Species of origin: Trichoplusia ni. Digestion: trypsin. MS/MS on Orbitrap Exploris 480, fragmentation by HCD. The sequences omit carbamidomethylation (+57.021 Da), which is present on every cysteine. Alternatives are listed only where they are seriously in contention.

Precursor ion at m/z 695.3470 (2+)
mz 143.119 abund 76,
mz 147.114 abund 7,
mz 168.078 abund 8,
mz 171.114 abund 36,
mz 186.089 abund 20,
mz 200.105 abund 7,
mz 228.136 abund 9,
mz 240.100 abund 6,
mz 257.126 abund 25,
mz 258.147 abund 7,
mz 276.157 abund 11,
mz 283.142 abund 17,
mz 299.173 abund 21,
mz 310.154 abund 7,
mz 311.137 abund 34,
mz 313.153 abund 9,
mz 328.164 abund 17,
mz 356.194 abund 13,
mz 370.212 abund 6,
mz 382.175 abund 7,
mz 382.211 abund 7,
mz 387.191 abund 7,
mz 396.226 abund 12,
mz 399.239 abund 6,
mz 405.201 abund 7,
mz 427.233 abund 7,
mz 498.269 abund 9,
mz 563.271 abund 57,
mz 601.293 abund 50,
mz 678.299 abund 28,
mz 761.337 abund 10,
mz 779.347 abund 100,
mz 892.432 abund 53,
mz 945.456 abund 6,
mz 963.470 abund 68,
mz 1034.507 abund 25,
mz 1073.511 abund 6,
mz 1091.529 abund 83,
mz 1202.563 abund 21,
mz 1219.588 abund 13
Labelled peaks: 147.114 [y1], 276.157 [y2], 405.201 [y3], 563.271 [y5], 678.299 [y6], 779.347 [y7], 892.432 [y8], 963.470 [y9], 1034.507 [y10], 1091.529 [y11], 1219.588 [y12], 171.114 [b2], 299.173 [b3], 356.194 [b4], 427.233 [b5], 498.269 [b6], 258.147 [y2-H2O], 387.191 [y3-H2O], 761.337 [y7-H2O], 945.456 [y9-H2O], 1073.511 [y11-H2O], 1202.563 [y12-NH3], 601.293 [y12-H2O++], 143.119 [a2], 399.239 [a5], 186.089 [QG internal], 200.105 [GAA internal], 228.136 [VQ internal], 257.126 [QGA internal], 328.164 [QGAA internal]
Peptide: AVQGAAITDGTEEK (0.99)
Modified residues: none
Share of listed intensity explained: 88%
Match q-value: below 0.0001
Stretches of unproven order: A1-V2, G10-T11